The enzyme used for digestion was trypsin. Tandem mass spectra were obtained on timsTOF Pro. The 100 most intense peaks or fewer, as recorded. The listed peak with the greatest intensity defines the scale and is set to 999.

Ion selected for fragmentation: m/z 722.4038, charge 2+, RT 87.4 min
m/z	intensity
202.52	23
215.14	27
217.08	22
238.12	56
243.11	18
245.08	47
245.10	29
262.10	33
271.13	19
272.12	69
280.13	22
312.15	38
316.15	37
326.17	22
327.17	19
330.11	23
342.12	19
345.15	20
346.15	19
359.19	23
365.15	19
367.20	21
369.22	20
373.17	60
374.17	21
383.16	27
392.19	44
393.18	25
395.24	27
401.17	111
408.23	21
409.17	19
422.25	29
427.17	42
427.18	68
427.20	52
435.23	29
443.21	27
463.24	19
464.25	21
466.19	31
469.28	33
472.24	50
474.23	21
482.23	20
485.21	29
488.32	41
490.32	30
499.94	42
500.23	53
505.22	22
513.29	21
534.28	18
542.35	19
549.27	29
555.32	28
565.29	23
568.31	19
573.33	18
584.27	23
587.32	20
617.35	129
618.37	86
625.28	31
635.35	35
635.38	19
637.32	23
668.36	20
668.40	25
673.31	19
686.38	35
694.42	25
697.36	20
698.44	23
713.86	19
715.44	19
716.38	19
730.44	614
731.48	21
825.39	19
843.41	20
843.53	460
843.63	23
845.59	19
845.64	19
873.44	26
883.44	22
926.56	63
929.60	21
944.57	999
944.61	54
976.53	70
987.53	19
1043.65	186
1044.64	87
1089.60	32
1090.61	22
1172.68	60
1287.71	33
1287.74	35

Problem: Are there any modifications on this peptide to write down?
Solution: No modification to report.

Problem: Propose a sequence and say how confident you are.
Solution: GVDEVTIIETLVR
P(correct): 99%
Next best: none

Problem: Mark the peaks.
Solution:
* 215.14 = internal TI
* 272.12 = b3
* 373.17 = a4
* 374.17 = a4 iso1
* 383.16 = b4-H2O
* 401.17 = b4
* 472.24 = a5
* 488.32 = y4
* 500.23 = b5
* 617.35 = y5
* 635.35 = y11-H2O^2
* 730.44 = y6
* 843.53 = y7
* 926.56 = y8-H2O
* 944.57 = y8
* 1043.65 = y9
* 1044.64 = y9 iso1
* 1172.68 = y10
* 1287.71 = y11

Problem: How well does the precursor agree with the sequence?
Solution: We calculate m/z 722.4063, so the error is -3.5 ppm.

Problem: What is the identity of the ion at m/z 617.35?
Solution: m/z 617.35: y5, the last 5 residues (ETLVR), charge 1+.